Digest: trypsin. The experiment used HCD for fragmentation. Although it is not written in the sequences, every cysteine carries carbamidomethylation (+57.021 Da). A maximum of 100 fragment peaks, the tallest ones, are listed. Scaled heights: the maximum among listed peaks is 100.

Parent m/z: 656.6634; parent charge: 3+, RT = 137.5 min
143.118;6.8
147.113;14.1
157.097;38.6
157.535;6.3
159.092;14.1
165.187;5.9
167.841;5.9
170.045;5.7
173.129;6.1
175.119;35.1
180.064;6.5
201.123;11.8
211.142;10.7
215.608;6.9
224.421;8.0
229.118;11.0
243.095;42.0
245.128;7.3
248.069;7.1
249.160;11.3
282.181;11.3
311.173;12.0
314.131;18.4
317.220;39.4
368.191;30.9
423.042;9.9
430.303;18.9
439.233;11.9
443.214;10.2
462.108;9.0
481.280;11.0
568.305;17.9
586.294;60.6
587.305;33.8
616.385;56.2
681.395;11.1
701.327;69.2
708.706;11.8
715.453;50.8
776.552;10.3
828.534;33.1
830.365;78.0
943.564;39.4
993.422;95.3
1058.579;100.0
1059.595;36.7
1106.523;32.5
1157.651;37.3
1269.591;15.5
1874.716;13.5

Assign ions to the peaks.
y1 +R at 175.119, y3 +TY at 439.233, y4 +F at 586.294, y5 +D at 701.327, y6 +E at 830.365, y7 +Y at 993.422, y8 +L at 1106.523, y9 +Y at 1269.591, b2 +IS at 201.123, b3-18 at 282.181, b6-18 at 481.280, b8-18 at 681.395, a2 at 173.129

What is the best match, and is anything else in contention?
ISVAAGLSYLYEDFTYR
How sure: 99%
Also possible: nothing close
Another precursor seems to contribute: GVVDDLVWLGLK (2+), giving y1 at 147.113, b2 at 157.097, y3 at 317.220, y4 at 430.303, y5 at 616.385, y6 at 715.453, y7 at 828.534, y8 at 943.564, y10 at 1157.651